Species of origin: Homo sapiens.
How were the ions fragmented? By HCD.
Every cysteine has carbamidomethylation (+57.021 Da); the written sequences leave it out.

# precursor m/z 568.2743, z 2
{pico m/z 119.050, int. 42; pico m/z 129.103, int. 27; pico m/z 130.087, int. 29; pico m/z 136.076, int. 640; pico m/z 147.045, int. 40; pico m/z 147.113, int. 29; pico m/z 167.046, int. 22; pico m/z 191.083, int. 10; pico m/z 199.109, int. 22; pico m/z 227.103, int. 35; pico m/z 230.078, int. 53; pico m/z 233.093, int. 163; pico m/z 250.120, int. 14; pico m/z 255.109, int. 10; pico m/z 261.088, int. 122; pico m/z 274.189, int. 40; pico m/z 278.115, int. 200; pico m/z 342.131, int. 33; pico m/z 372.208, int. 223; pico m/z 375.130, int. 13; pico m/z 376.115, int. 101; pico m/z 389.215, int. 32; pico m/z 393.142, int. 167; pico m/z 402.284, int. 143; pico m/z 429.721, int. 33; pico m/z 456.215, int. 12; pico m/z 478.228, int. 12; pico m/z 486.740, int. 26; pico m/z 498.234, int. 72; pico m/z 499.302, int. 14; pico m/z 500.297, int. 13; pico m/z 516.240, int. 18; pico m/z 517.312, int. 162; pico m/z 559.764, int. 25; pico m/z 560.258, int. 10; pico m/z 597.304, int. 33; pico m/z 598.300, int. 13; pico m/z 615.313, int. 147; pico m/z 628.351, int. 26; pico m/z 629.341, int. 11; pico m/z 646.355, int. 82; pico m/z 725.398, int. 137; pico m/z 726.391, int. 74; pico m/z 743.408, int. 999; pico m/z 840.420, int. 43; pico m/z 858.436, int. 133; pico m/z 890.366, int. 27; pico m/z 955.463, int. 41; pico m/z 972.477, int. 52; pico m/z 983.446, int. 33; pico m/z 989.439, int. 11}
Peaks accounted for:
y1+: 147.113
y3+: 402.284
y4+: 517.312
y5+: 646.355
y6+: 743.408
y6++: 372.208
y7+: 858.436
y7++: 429.721
y8+: 972.477
y8++: 486.740
b2+: 278.115
b3+: 393.142
b7+: 890.366
b8+: 989.439
y1-H2O+: 129.103
y1-NH3+: 130.087
y4-H2O+: 499.302
y6-H2O+: 725.398
y7-H2O+: 840.420
y8-NH3++: 478.228
b2-NH3+: 261.088
b3-H2O+: 375.130
b3-NH3+: 376.115
a2+: 250.120
parent-NH3++: 559.764
internal PE-CO: 199.109
internal PE: 227.103
internal ND: 230.078
internal DPE: 342.131
internal PEDR: 498.234
internal PEDRV: 597.304
immonium Y: 136.076
Proposed peptide: YNDPEDRVK (confidence 99%)
Theoretical neutral mass: 1134.5306 Da
Precursor error: +3.1 ppm
Matched intensity: 83%
Backbone bonds with an ion: 8 of 8
Neutral mass: 1134.534 Da
Stretches of unproven order: none